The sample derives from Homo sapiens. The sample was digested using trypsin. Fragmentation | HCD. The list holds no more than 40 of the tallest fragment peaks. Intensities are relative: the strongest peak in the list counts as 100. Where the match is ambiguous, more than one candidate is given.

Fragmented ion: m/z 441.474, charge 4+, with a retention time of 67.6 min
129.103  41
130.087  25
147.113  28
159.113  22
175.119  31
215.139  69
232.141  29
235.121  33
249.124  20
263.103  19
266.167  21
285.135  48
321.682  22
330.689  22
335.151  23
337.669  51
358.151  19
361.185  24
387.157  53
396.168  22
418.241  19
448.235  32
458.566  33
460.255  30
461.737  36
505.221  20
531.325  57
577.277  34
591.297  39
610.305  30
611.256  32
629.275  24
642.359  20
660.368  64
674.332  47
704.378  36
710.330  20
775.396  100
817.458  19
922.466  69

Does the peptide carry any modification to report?
No, none.

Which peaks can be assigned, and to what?
y1	147.11
y3	418.24
y4	531.33
y4++	266.17
y5	660.37
y5++	330.69
y6	775.40
y7	922.47
y7++	461.74
y11+++	458.57
y1-H2O	129.10
y1-NH3	130.09
y5-H2O	642.36
y5-H2O++	321.68
y10-NH3++	610.31
a2	215.14
int(FD)	263.10
int(FH)	285.14

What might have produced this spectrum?
LEFHQSVFDELRDK
Est. probability: 99%
Probably mixed in: FGYHIIMVEGR (3+, m/z 441.23): y1 175.12, y2 232.14, y3 361.19, y4 460.26, b4 505.22, y5 591.30, y6 704.38, y7 817.46